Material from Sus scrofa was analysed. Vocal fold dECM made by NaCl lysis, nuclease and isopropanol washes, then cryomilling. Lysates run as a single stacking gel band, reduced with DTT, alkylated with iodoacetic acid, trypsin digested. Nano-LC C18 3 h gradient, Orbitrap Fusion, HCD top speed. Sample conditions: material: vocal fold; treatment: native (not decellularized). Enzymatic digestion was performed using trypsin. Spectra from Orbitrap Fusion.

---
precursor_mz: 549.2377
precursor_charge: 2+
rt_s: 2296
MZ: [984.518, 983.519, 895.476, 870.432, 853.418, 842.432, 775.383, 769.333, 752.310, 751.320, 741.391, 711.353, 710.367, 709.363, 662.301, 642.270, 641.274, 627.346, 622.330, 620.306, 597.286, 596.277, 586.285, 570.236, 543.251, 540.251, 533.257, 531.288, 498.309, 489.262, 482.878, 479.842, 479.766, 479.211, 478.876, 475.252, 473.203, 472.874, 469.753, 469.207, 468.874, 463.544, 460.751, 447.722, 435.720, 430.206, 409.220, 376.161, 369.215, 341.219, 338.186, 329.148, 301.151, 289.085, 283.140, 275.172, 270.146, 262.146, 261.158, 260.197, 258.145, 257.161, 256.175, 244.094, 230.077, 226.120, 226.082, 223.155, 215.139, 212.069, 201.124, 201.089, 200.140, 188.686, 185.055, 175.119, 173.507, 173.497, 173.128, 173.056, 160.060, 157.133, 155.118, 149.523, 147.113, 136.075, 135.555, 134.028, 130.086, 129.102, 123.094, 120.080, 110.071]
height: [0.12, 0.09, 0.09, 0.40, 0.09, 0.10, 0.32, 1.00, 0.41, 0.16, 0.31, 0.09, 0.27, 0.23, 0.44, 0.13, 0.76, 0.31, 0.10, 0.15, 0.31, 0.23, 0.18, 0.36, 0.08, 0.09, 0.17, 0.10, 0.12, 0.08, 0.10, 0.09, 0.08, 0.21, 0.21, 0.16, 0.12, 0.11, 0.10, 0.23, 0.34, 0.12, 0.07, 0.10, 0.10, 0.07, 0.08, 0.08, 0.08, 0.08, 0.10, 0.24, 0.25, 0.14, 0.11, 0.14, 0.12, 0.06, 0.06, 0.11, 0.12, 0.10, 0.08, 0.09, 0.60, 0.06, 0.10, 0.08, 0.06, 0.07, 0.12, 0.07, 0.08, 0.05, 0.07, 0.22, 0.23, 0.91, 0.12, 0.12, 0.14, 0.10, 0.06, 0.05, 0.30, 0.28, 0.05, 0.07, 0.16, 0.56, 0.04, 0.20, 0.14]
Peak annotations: 769.333 (y6) | 641.274 (y5) | 230.077 (b3) | 752.310 (y6-NH3) | 570.236 (y4) | 301.151 (a4) | 329.148 (b4) | 175.119 (y1) | 120.080 (imm. F) | 751.320 (y6-H2O) | 173.056 (b2) | 409.220 (y3) | 376.161 (y6-H2O 2+) | 212.069 (b3-H2O) | 262.146 (y2)
Proposed peptide: DGGVQAC[Carboxymethyl]FSR
Conf.: 0.99
Modifications: carboxymethylation on C7 | Chemical formula: C44H68N14O17S | Monoisotopic mass: 1096.4608 Da | Explained intensity: 28% | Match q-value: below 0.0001 | Stretches of unproven order: D1-G2